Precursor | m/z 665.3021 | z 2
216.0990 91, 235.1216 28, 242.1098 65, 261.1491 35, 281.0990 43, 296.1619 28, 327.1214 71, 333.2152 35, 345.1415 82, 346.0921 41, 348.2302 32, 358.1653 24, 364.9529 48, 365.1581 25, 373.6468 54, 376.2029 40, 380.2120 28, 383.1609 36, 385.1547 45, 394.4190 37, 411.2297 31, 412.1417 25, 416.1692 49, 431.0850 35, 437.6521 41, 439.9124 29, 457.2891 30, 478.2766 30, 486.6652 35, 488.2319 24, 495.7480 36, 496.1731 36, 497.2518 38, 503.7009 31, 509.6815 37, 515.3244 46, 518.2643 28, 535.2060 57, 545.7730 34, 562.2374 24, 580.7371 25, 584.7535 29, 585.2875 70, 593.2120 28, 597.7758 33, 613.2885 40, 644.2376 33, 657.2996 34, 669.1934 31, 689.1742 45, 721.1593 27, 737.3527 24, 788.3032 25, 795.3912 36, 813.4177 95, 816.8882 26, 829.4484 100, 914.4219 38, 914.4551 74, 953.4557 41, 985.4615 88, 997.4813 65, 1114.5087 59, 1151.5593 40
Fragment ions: y8 = 914.4219, y9 +A = 985.4615, y10 +E = 1114.5087, b2 +SQ = 216.0990, b3 +E = 345.1415
Candidates, best first:
#1 SQEAEAEPSEPR, highly likely
Bonds covered: 3 of 11
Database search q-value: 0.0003
Taxon: Rattus norvegicus
Residues whose order the peaks leave open: S1-Q2, E5-R12

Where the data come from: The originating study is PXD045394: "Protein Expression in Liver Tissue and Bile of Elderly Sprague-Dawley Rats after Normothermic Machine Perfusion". Sample: Rattus norvegicus. Recorded for this sample: strain: Sprague-Dawley; material: liver tissue. The peptides result from digestion with trypsin. Measured on impact II.